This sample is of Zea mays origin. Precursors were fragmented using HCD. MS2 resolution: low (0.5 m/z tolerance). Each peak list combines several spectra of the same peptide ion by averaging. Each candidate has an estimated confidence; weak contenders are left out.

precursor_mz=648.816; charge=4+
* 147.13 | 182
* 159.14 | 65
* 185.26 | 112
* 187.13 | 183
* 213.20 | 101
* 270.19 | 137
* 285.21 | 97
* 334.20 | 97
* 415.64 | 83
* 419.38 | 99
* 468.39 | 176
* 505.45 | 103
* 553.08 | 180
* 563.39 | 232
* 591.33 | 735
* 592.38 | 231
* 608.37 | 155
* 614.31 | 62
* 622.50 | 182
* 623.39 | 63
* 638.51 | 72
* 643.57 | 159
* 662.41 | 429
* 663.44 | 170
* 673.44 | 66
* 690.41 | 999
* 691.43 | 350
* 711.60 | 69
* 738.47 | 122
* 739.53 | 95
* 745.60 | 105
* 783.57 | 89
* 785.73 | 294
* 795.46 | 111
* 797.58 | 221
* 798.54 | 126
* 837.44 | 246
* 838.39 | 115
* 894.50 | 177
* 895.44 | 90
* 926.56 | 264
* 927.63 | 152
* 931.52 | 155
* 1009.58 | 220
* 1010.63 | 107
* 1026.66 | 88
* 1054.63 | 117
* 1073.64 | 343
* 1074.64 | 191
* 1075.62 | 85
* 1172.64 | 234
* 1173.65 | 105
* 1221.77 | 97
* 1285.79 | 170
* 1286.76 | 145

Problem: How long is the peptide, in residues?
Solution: 24 amino acid residues.

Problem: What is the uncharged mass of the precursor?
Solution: 2591.235 Da = 4 × (m/z − 1.00728).

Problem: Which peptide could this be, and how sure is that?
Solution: DRDGFVM(ox)GEGAGVLVM(ox)ESLEHAIK, 99%

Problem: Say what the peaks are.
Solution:
147.13	y1
468.39	y4
797.58	y7
926.56	y8
1073.64	y9
1172.64	y10
1285.79	y11
643.57	y11++
785.73	y15++
591.33	b5
690.41	b6
837.44	b7
419.38	b7++
894.50	b8
673.44	b6-NH3
563.39	a5
662.41	a6 or y19-H2O+++
592.38	b5 isotope
691.43	b6 isotope
798.54	y7 isotope
838.39	b7 isotope
895.44	b8 isotope
927.63	y8 isotope
1074.64	y9 isotope
1173.65	y10 isotope
1286.76	y11 isotope

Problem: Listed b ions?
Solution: b5, b6, b7 and b8.

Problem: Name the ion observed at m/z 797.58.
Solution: That peak, m/z 797.58, is y7: the last 7 residues (SLEHAIK), charge 1+.